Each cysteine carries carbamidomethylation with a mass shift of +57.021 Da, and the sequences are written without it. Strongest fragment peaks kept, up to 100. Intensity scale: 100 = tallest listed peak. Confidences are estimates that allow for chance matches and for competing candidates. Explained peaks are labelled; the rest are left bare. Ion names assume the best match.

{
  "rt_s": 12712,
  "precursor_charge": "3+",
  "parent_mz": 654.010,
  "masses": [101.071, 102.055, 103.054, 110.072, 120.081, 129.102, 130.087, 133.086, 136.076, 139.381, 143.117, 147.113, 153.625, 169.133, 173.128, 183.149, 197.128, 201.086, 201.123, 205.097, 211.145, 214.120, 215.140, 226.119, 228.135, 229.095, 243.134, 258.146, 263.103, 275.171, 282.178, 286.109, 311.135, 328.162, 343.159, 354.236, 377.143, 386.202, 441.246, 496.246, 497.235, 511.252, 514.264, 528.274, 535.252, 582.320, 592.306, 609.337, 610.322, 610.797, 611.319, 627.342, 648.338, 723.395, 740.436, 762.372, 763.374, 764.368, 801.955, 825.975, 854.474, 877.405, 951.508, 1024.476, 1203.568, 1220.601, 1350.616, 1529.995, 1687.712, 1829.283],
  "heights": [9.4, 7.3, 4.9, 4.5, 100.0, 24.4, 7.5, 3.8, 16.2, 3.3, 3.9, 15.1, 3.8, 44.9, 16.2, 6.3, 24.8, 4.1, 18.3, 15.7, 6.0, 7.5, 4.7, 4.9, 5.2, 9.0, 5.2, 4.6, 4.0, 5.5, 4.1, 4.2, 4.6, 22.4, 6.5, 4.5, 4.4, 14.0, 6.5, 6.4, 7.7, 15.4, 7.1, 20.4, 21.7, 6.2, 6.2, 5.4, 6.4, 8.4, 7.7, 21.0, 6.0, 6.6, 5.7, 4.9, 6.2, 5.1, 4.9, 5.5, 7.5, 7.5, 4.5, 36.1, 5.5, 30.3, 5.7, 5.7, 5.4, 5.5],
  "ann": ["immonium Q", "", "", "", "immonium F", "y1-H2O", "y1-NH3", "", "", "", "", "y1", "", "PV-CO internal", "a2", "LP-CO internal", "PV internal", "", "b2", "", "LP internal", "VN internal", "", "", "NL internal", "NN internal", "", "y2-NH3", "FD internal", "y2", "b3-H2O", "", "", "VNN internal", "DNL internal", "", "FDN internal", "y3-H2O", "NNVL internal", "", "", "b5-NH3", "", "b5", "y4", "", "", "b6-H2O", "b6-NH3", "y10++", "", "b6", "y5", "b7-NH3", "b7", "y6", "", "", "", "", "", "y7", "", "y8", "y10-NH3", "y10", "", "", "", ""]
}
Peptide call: ISVNNVLPVFDNLMQ(+0.98)QK (prob. 0.95)
Mods: deamidation on Q15; Molecular formula: C87H142N22O27S; Organism: Homo sapiens; Observed mass: 1959.008 Da; Order taken from the database: I1-S2, V3-N5, P8-V9, M14-Q15

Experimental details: Species sampled: Homo sapiens. Recorded for this sample: material: formalin-fixed paraffin-embedded tumor tissue; clinical group: diffuse large B-cell lymphoma; mixed: patient tumor and super-SILAC cell line standard; extract: tryptic peptides, strong anion exchange fractionation. Enzymatic digestion was performed using trypsin. Fragmentation mode: HCD.